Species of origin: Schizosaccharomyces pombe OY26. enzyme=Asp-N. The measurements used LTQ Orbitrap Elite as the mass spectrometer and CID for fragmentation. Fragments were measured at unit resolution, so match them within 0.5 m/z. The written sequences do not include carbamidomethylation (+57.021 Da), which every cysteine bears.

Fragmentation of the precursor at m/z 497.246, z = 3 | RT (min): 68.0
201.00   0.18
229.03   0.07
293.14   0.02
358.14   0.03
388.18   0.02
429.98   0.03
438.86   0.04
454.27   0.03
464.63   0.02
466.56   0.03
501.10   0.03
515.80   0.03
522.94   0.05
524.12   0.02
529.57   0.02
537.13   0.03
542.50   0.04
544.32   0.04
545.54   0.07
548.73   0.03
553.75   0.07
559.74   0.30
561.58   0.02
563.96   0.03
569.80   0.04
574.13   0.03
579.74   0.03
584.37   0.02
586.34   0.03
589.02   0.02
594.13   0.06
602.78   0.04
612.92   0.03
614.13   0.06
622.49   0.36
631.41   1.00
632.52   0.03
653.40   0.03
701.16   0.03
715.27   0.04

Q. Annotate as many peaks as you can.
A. [(293.14, "y(2)"), (501.10, "y(4)"), (614.13, "y(5)"), (715.27, "y(6)"), (358.14, "y(6) 2+"), (602.78, "y(10) 2+"), (631.41, "y(11) 2+"), (229.03, "b(2)"), (622.49, "y(11)-H2O 2+"), (201.00, "a(2)")]

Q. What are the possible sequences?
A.
1) DLGVRYATLAHNC, probability 0.99

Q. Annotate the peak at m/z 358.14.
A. The peak at m/z 358.14 is assigned to y(6) 2+, which represents the last 6 residues (TLAHNC), charge 2+.

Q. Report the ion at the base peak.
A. The peak at m/z 631.41 is assigned to y(11) 2+, which represents the last 11 residues (GVRYATLAHNC), charge 2+.

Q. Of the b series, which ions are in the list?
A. b2.

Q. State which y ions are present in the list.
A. y2, y4, y5, y6, y10 and y11.